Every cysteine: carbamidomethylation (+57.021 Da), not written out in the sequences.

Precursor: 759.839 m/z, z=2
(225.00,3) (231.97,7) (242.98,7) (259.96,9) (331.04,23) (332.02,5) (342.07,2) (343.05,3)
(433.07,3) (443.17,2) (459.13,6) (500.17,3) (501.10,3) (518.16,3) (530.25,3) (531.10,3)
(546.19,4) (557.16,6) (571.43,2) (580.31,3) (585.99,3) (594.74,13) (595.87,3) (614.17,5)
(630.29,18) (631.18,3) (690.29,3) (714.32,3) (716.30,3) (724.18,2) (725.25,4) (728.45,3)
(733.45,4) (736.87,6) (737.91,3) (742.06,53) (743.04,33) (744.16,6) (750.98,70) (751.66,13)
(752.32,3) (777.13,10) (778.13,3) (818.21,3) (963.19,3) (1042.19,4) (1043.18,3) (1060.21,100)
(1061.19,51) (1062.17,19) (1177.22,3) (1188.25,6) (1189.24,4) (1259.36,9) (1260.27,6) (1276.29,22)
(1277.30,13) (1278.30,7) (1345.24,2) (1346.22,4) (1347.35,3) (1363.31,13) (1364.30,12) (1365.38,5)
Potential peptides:
1) CVAKPGESCSTVSH [99%]
Modified residues: only the fixed ones
Explained intensity: 81%
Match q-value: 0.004
Taxon: Mus musculus
Neutral mass: 1517.663 Da
Termini: one end was not made by the enzyme
Annotation: 242.98 -> y2 | 342.07 -> y3 | 443.17 -> y4 | 690.29 -> y6 | 777.13 -> y7 | 963.19 -> y9 | 1060.21 -> y10 | 1188.25 -> y11 | 594.74 -> y11++ | 1259.36 -> y12 | 630.29 -> y12++ | 259.96 -> b2 | 331.04 -> b3 | 459.13 -> b4 | 742.06 -> b7 | 1177.22 -> b11 | 1276.29 -> b12 | 1363.31 -> b13 | 225.00 -> y2-H2O | 1042.19 -> y10-H2O | 724.18 -> b7-H2O | 725.25 -> b7-NH3 | 231.97 -> a2 | 750.98 -> parent-H2O++ | 751.66 -> parent-NH3++ | 743.04 -> b7 isotope | 778.13 -> y7 isotope | 1043.18 -> y10-H2O isotope | 1061.19 -> y10 isotope | 1189.24 -> y11 isotope | 1260.27 -> y12 isotope | 1277.30 -> b12 isotope | 1364.30 -> b13 isotope

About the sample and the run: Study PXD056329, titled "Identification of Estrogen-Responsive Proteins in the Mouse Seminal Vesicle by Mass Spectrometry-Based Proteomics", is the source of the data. The sample was taken from Mus musculus. The sample: strain: CD-1; material: seminal vesicle; health: orchidectomized; treatment: vehicle (corn oil); time: 5 days daily injection, 24 h after last dose. The proteins underwent trypsin digestion. Which instrument? LTQ Orbitrap Velos. Fragment tolerance: 0.5 m/z.